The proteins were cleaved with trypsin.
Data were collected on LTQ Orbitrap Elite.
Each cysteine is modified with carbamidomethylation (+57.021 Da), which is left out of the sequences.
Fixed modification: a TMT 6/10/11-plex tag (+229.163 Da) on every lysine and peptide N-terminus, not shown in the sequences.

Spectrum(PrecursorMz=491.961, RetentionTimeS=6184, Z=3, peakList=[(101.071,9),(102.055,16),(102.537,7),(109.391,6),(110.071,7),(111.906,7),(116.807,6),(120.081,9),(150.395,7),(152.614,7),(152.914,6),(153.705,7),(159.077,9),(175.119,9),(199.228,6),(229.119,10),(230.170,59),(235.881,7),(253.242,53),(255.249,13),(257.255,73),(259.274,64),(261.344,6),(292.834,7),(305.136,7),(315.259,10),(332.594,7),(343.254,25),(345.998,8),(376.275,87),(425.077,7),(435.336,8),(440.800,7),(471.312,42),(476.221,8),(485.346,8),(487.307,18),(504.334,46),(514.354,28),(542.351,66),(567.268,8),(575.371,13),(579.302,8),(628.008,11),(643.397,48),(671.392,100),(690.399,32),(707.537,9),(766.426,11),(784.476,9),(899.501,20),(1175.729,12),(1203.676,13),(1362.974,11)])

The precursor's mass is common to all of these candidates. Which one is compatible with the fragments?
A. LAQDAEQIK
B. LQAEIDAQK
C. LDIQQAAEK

Best fit: B
b and y ions with a match: 3 for A, 10 for B and 2 for C.

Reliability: 0.99
Annotation: 376.28 y1; 504.33 y2; 575.37 y3; 690.40 y4; 343.25 b1; 471.31 b2; 542.35 b3; 671.39 b4; 784.48 b5; 899.50 b6; 487.31 y2-17; 315.26 a1; 514.35 a3; 643.40 a4; 229.12 internal ID; 101.07 imm. Q; 102.06 imm. E; 230.17 tag ion